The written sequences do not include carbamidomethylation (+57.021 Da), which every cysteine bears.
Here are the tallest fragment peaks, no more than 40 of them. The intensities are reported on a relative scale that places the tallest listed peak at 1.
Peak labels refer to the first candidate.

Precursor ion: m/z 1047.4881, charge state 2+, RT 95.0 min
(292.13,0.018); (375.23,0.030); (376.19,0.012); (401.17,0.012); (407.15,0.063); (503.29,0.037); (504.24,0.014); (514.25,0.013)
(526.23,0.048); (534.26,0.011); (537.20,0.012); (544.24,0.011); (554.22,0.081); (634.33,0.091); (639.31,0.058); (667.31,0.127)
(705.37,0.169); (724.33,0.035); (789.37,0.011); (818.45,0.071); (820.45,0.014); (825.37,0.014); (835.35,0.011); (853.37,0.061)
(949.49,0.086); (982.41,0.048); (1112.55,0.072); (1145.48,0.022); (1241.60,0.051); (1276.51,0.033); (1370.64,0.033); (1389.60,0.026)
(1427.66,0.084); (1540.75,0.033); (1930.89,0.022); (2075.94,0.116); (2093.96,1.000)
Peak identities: 375.23 = y3, 503.29 = y4, 634.33 = y5, 705.37 = y6, 818.45 = y7, 949.49 = y8, 1112.55 = y9, 1241.60 = y10, 1370.64 = y11, 1427.66 = y12, 1540.75 = y13, 1930.89 = y16, 292.13 = b2, 407.15 = b3, 554.22 = b4, 667.31 = b5, 724.33 = b6, 853.37 = b7, 982.41 = b8, 1145.48 = b9, 1276.51 = b10, 1389.60 = b11, 537.20 = b4-17, 526.23 = a4, 639.31 = a5, 825.37 = a7, 2093.96 = prec, 376.19 = internal-DFL, 504.24 = internal-QDFL
Likeliest peptide: YQDFLGEEYMIAMQSLR
Confidence: confident, 99%
Modified residues: none; Chemical formula: C93H140N22O29S2; Calculated monoisotopic mass: 2092.9598 Da; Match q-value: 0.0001; Neutral mass: 2092.962 Da

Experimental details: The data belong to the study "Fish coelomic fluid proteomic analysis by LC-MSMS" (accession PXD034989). The protease used was trypsin. Instrument used: timsTOF Pro.